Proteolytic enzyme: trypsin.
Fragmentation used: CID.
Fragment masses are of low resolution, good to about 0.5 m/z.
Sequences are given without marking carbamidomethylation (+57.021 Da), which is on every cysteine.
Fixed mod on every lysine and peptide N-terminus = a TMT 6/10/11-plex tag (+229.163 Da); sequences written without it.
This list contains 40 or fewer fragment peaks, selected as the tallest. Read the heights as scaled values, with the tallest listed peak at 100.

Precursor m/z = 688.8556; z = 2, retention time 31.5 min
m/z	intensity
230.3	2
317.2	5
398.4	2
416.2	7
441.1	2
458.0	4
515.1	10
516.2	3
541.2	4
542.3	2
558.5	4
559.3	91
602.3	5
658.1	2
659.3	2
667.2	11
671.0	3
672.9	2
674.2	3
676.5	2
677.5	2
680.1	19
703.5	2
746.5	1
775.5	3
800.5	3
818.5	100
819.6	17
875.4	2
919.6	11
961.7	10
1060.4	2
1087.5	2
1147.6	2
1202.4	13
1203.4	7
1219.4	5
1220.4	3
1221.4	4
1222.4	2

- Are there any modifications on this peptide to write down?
  None.

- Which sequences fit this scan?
  SVWTDTPADR [0.99]

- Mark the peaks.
  317.2: b1
398.4: b2-H2O
416.2: b2
441.1: y4-NH3
458.0: y4
541.2: y5-H2O
559.3: y5
602.3: b3
674.2: y6
680.1: p-H2O(2+)
703.5: b4
775.5: y7
800.5: b5-H2O
818.5: b5
819.6: b5 isotope
919.6: b6
961.7: y8
1060.4: y9
1087.5: b8
1202.4: b9
1203.4: b9 isotope

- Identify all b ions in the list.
  b1, b2, b3, b4, b5, b6, b8 and b9.

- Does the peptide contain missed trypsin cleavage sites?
  No site was missed.